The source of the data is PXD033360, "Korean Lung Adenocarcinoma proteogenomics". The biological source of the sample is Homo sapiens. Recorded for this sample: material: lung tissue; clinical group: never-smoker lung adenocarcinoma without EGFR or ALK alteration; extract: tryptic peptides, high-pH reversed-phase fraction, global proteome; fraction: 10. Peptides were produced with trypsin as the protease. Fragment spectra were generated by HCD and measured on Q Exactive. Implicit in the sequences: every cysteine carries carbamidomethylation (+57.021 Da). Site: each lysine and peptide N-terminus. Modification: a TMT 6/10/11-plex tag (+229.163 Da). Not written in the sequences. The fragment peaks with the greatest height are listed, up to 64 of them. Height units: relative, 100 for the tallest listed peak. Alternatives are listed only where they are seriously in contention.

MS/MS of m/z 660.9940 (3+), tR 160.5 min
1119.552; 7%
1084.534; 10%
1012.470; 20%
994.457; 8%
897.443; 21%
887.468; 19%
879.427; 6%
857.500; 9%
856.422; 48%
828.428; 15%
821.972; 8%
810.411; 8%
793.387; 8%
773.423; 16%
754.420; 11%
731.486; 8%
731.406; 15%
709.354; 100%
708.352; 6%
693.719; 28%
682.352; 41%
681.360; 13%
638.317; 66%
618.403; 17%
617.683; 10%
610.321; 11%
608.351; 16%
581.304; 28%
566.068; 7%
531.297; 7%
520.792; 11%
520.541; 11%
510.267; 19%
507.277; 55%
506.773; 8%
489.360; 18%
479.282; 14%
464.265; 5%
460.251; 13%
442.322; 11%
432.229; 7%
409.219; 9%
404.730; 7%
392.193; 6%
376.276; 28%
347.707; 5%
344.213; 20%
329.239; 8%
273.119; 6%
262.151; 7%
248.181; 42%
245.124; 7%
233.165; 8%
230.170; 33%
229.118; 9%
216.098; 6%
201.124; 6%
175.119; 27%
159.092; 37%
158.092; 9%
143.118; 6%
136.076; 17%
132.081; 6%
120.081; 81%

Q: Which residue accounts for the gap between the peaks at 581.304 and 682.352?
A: Delta = 101.048; match: threonine (T) (residue mass 101.048).

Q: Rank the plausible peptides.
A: NYMAFLDSQTATFSR
Reliability: 99%

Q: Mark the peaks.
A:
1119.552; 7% unknown
1084.534; 10% b7
1012.470; 20% y9
994.457; 8% y9-H2O
897.443; 21% y8
887.468; 19% unknown
879.427; 6% y8-H2O
857.500; 9% unknown
856.422; 48% b5
828.428; 15% a5
821.972; 8% unknown
810.411; 8% y7
793.387; 8% y7-NH3
773.423; 16% unknown
754.420; 11% unknown
731.486; 8% unknown
731.406; 15% unknown
709.354; 100% b4
708.352; 6% unknown
693.719; 28% unknown
682.352; 41% y6
681.360; 13% a4
638.317; 66% b3
618.403; 17% unknown
617.683; 10% unknown
610.321; 11% a3
608.351; 16% unknown
581.304; 28% y5
566.068; 7% unknown
531.297; 7% unknown
520.792; 11% unknown
520.541; 11% unknown
510.267; 19% y4
507.277; 55% b2
506.773; 8% unknown
489.360; 18% unknown
479.282; 14% a2
464.265; 5% unknown
460.251; 13% unknown
442.322; 11% unknown
432.229; 7% unknown
409.219; 9% y3
404.730; 7% unknown
392.193; 6% y3-NH3
376.276; 28% unknown
347.707; 5% unknown
344.213; 20% b1
329.239; 8% unknown
273.119; 6% unknown
262.151; 7% y2
248.181; 42% unknown
245.124; 7% y2-NH3
233.165; 8% unknown
230.170; 33% intact tag
229.118; 9% internal-LD
216.098; 6% internal-SQ
201.124; 6% internal-LD-CO
175.119; 27% y1
159.092; 37% unknown
158.092; 9% y1-NH3
143.118; 6% unknown
136.076; 17% Y immonium
132.081; 6% unknown
120.081; 81% F immonium

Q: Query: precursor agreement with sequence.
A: theoretical_mz=660.9944; error=-0.6 ppm.